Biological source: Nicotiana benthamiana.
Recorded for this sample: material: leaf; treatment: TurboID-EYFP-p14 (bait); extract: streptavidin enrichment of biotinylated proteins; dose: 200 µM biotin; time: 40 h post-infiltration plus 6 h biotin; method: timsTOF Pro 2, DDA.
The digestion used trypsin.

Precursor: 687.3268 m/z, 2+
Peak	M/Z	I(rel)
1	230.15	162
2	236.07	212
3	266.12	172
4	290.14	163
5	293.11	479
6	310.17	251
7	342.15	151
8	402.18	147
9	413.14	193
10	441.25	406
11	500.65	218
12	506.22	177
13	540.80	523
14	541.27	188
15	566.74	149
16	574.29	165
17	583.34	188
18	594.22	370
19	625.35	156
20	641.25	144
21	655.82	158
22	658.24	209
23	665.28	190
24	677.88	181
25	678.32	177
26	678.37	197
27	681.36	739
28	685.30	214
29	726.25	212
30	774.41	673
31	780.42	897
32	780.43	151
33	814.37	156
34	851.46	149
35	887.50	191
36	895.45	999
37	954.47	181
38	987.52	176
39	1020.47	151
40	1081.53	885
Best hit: YEWDVGSLNYK
Confidence: very high
Chemical formula: C64H88N14O20
Calculated monoisotopic mass: 1372.6299 Da
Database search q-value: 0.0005
From protein: Clustered mitochondria protein homolog isoform X1 (LOC104214095, A0A1U7V186)
Precursor neutral mass: 1372.639 Da
Residues the ladder does not order: Y1-E2, G6-N9, Y10-K11
Annotation:
ion	m/z
b2	293.11
y2	310.17
y9^2+	541.27
b4	594.22
precursor-18^2+	678.32
y6	681.36
y7	780.42
y8	895.45
y9	1081.53